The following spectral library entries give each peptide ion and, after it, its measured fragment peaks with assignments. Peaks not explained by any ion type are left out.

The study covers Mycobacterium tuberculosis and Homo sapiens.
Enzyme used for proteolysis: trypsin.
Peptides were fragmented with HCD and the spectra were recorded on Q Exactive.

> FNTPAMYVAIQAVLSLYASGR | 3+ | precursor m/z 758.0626
[101.071,0.221] Q immonium | [104.053,0.091] M immonium | [120.080,1.000] F immonium | [136.075,0.610] Y immonium | [158.092,0.068] y1-NH3
[175.118,0.254] y1 | [232.139,0.122] y2 | [262.117,0.370] b2 | [284.196,0.081] internal VAI | [300.137,0.094] internal PAM
[313.185,0.069] internal AIQ | [319.170,0.117] y3 | [363.166,0.087] b3 | [384.221,0.082] internal AIQA | [390.206,0.250] y4
[553.272,0.653] y5 | [562.268,0.071] internal PAMYV | [666.350,0.236] y6 | [753.388,0.846] y7 | [848.445,0.076] y8-H2O
[866.472,0.755] y8 | [965.531,0.325] y9 | [977.444,0.087] b9-H2O | [978.437,0.100] b9-NH3 | [1036.569,0.352] y10
[1164.624,0.210] y11 | [1165.623,0.222] y11 isotope | [1277.696,0.065] y12
Certainty: near certain

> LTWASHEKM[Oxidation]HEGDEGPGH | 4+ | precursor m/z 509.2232
[102.055,0.081] E immonium | [110.071,1.000] H immonium | [156.076,0.790] y1 | [159.091,0.396] W immonium | [187.143,0.334] a2
[213.099,0.118] y2 | [215.138,0.119] b2 | [296.135,0.082] internal ASH | [310.150,0.138] y3 | [367.171,0.193] y4
[478.199,0.106] y5-H2O | [496.211,0.047] y5 | [545.228,0.041] y15+++ | [668.260,0.194] y7 | [785.332,0.072] y15-CH4SO++
[785.828,0.080] y15-CH4SO++ isotope | [797.302,0.063] y8 | [817.327,0.048] y15++ | [934.358,0.060] y9
Certainty: near certain

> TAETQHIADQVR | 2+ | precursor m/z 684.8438
[101.071,0.132] Q immonium | [110.071,0.565] H immonium | [173.091,0.515] b2 | [175.118,1.000] y1 | [402.244,0.627] y3
[419.731,0.116] y7++ | [517.265,0.108] y4 | [588.306,0.855] y5 | [668.295,0.126] b6 | [701.390,0.465] y6
[838.449,0.842] y7 | [966.508,0.170] y8
Certainty: near certain